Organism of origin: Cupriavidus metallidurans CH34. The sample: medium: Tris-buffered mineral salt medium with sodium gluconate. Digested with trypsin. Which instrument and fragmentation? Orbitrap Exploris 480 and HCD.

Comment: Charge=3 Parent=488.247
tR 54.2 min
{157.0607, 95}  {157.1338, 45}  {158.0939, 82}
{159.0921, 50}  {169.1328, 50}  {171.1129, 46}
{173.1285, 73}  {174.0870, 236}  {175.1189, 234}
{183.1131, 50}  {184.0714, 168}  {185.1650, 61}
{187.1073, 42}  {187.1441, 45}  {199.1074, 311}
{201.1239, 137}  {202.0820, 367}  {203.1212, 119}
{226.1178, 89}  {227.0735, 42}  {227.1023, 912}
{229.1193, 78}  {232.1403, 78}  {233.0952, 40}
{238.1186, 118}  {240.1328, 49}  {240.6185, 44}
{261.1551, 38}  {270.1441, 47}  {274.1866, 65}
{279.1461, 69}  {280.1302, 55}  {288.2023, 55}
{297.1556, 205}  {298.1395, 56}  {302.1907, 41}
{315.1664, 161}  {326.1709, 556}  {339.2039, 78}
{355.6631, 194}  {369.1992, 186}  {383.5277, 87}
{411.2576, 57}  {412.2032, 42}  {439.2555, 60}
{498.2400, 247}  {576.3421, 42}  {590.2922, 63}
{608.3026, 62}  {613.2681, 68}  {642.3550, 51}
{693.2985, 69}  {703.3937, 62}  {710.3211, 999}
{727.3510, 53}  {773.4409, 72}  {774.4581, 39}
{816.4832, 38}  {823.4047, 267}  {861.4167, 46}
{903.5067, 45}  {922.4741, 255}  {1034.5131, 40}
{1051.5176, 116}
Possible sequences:
1) NSIPEVLPDEHGR 99%
Mods: none | Theoretical neutral mass: 1461.7212 Da | Intensity explained: 76% | Backbone bonds with an ion: 11 of 12 | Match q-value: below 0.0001 | Source protein: Chaperone protein HscA homolog (hscA, Q1LPL1) | Observed mass: 1461.719 Da | Residues whose order the peaks leave open: N1-S2
Fragment ions:
mz,ion
158.0939,y1-NH3
173.1285,int. SI-CO
174.0870,a2
175.1189,y1
183.1131,int. SI-H2O
184.0714,b2-H2O
199.1074,int. PE-CO
201.1239,int. SI
202.0820,b2
227.1023,int. PE
229.1193,int. EV
232.1403,y2
240.6185,y4-H2O(2+)
297.1556,b3-H2O
298.1395,b3-NH3
315.1664,b3
326.1709,int. PEV
355.6631,y6(2+)
369.1992,y3
383.5277,y10(3+)
412.2032,y7(2+)
439.2555,int. IPEV
498.2400,y4
613.2681,y5
693.2985,y6-NH3
710.3211,y6
823.4047,y7
922.4741,y8
1051.5176,y9